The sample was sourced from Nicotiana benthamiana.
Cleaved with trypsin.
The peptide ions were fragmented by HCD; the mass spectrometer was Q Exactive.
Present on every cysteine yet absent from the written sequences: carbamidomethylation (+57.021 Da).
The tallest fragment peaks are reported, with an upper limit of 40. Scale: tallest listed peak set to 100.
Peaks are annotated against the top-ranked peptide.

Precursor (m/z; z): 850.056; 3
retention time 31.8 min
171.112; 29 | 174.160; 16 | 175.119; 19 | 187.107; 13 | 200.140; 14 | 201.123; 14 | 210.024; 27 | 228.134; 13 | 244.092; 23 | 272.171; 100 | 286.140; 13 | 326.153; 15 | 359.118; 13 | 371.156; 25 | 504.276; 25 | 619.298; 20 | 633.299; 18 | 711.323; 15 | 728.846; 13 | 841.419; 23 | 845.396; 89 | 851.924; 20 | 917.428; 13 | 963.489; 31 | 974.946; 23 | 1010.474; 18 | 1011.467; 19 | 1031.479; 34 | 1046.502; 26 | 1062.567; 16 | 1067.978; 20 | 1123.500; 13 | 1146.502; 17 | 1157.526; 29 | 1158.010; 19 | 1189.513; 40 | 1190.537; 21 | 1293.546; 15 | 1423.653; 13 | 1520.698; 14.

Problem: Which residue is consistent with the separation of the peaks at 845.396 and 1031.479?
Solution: Between the peaks lies a gap of 186.083, matching tryptophan (W), for which the residue mass is 186.079.

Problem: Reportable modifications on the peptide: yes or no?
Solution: Yes, this peptide carries oxidation on M13.

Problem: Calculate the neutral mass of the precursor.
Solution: Neutral mass: 2547.146 Da; formula: (m/z − 1.00728) × 3.

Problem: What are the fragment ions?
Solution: 175.119 y1 | 504.276 y4 | 619.298 y5 | 845.396 y7 | 1031.479 y8 | 1146.502 y9 | 1293.546 y10 | 711.323 y11++ | 1520.698 y12 | 917.428 y15++ | 974.946 y16++ | 1010.474 y17++ | 1067.978 y18++ | 1189.513 y20++ | 171.112 b2 | 286.140 b3 | 1123.500 y19-NH3++ | 1157.526 y20-CH4SO++ | 201.123 int(SI) | 244.092 int(DQ) | 359.118 int(DQD)

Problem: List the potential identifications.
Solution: AVDQDADAEIVKM(ox)DWPEDSIER - 0.99

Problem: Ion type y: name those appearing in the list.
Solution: y1, y4, y5, y7, y8, y9, y10, y11, y12, y15, y16, y17, y18 and y20.